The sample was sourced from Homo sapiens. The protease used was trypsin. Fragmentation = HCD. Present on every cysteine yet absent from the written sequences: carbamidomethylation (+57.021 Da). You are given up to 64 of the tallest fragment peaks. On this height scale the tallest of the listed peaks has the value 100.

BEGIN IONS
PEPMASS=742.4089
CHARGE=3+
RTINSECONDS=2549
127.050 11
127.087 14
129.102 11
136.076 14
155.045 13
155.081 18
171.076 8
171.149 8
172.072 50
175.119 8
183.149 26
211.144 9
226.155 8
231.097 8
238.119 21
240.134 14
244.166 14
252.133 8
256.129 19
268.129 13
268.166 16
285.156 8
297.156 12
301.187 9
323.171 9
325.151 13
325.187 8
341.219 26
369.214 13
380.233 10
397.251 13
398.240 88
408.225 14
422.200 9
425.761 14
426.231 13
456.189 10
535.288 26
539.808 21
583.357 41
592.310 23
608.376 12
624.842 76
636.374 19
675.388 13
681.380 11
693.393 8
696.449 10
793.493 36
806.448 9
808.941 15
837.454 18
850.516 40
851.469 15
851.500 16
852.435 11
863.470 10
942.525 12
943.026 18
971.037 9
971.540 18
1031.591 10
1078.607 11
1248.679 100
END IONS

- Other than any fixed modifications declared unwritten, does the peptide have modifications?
  Yes. Modification entry: oxidation on M15.

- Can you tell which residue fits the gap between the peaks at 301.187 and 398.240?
  Measured gap 97.053 versus residue mass 97.053: a match to proline (P).

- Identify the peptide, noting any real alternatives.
  GNIGPLGPTGLPGPM[+15.9949]GPIGKPGPK (95%)

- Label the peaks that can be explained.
  1248.679 [y13] | 398.240 [y4] | 624.842 [y13^2] | 172.072 [b2] | 583.357 [y6] | 850.516 [y9] | 793.493 [y8] | 183.149 [int PL-28] | 535.288 [b6-17] | 592.310 [b7-17] | 238.119 [int GPT-18] | 256.129 [int GPT] | 943.026 [y20^2 isotope] | 971.540 [y21^2 isotope] | 155.081 [int GP] | 837.454 [y18^2] | 268.166 [int IGP] | 808.941 [y17^2] | 244.166 [y2] | 127.087 [int GP-28] | 425.761 [y9^2] | 325.151 [b4-17] | 369.214 [int LGPT] | 397.251 [y8^2] | 268.129 [b3-17] | 155.045 [b2-17] | 942.525 [y20^2] | 129.102 [y1-18] | 681.380 [y14^2] | 456.189 [int PGPM[+15.9949]G] | 380.233 [y4-18] | 211.144 [int PL] | 301.187 [y3] | 422.200 [b5-17] | 971.037 [y21^2] | 325.187 [int GPLG] | 285.156 [b3] | 252.133 [int PGP] | 226.155 [y2-18]

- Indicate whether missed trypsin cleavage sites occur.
  Missed sites: 0.

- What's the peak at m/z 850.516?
  Ion: y9. m/z: 850.516. Corresponds to the last 9 residues (GPIGKPGPK), charge 1+.

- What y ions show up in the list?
  y2, y3, y4, y6, y8, y9, y13, y14, y17, y18, y20 and y21.

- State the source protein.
  Complement C1q and tumor necrosis factor-related protein 9A (C1QTNF9, P0C862), residues 140 to 163 (not unique: other genes encoding it, 1).